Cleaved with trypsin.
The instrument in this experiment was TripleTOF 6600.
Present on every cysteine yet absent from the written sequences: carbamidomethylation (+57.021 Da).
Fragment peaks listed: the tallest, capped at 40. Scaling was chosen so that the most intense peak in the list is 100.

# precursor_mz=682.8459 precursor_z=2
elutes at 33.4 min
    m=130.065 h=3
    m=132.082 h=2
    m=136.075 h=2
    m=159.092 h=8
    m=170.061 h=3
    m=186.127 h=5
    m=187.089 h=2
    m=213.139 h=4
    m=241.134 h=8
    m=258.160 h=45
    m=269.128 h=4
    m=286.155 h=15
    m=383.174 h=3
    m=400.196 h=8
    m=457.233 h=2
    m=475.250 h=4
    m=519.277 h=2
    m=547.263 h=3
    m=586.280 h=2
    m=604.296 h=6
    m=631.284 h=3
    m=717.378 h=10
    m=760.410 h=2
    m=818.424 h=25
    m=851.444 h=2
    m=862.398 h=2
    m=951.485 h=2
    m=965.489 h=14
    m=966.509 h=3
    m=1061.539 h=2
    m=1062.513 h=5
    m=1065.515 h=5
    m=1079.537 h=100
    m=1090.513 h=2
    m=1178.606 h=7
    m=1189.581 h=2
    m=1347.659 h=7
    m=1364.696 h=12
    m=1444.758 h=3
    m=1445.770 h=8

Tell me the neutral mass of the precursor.
It is 1363.677 Da, since (m/z − 1.00728) × 2 gives that value.

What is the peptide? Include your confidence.
WVNFTLEEQAK
Confidence: 99%
Close rivals: none found

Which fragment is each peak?
ion	m/z
imm W	159.092
a2	258.160
b2	286.155
b3-NH3	383.174
b3	400.196
y4	475.250
b4	547.263
y5-H2O	586.280
y5	604.296
b5-NH3	631.284
y6	717.378
y7	818.424
y8	965.489
y9-NH3	1062.513
y9	1079.537
y10	1178.606

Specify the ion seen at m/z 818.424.
Peak m/z 818.424 -> y7: the last 7 residues (TLEEQAK), charge 1+.

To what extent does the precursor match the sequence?
0.0 ppm, based on a calculated m/z of 682.8459.

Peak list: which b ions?
b2, b3 and b4.